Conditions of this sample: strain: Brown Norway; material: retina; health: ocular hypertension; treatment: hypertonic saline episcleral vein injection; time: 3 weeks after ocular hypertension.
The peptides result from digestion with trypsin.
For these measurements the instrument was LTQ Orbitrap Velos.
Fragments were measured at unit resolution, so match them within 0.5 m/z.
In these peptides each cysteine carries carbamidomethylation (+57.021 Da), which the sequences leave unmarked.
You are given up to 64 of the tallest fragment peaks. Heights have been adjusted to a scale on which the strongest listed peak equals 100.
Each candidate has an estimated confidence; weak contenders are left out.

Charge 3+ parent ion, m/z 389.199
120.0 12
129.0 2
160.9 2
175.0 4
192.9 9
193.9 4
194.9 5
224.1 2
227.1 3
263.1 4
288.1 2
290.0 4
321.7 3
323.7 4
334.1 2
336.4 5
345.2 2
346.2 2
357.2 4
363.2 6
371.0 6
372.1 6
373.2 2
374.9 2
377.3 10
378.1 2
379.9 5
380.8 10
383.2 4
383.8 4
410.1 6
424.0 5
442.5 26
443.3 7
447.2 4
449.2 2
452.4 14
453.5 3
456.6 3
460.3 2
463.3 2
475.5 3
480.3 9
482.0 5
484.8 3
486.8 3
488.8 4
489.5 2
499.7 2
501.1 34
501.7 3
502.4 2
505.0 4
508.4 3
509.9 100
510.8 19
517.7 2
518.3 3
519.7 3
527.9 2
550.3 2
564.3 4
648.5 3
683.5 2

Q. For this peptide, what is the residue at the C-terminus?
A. Lysine, i.e. K.

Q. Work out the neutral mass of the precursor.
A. First m/z − 1.00728, then × 3: 1164.575 Da.

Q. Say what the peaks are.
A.
509.9: y10++
120.0: immonium F

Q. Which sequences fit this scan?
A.
  FNGTVKAEDGK (highly likely)

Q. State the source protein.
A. glyceraldehyde-3-phosphate dehydrogenase (phosphorylating) (LOC120096209, F1M4G6), residues 72 to 82.

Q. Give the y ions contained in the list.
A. y10.

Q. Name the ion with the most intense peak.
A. It is y10++ at m/z 509.9: the last 10 residues (NGTVKAEDGK), charge 2+.